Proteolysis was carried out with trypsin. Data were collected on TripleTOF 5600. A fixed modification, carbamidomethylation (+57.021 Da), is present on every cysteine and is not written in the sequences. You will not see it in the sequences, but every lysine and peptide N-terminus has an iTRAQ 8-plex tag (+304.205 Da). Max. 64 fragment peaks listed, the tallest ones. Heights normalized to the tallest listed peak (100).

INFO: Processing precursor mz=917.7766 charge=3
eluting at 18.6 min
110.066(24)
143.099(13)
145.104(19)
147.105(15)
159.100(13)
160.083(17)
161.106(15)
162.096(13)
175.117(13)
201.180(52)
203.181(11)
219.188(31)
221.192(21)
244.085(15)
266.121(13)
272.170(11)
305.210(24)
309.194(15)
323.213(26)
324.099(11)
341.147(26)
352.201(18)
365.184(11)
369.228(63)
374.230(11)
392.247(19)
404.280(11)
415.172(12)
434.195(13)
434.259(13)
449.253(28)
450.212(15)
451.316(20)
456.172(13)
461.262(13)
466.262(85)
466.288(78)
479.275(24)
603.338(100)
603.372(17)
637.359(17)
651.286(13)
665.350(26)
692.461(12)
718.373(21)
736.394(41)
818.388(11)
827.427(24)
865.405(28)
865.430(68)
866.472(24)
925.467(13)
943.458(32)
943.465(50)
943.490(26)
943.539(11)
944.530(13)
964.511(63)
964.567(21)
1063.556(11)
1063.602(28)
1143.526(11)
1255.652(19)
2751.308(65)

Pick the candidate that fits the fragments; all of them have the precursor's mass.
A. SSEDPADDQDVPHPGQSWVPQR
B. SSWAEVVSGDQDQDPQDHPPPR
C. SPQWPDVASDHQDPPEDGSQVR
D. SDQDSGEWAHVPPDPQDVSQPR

Answer: B (SSWAEVVSGDQDQDPQDHPPPR). Matched b and y ions per candidate: 3 for A, 15 for B, 2 for C and 3 for D.

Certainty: firm, 99%
Fragment assignments: 603.34 y5, 865.43 b5, 964.51 b6, 369.23 y3, 943.47 y8, 736.39 b4, 449.25 y4-NH3, 341.15 int. QDP, 665.35 b3, 479.28 b2, 305.21 tag ion, 718.37 y6, 392.25 b1, 352.20 y3-NH3, 637.36 a3, 175.12 y1, 925.47 y8-H2O, 461.26 b2-H2O, 456.17 int. DQDP, 651.29 y11 2+, 272.17 y2, 1143.53 b18 2+, 1063.56 b7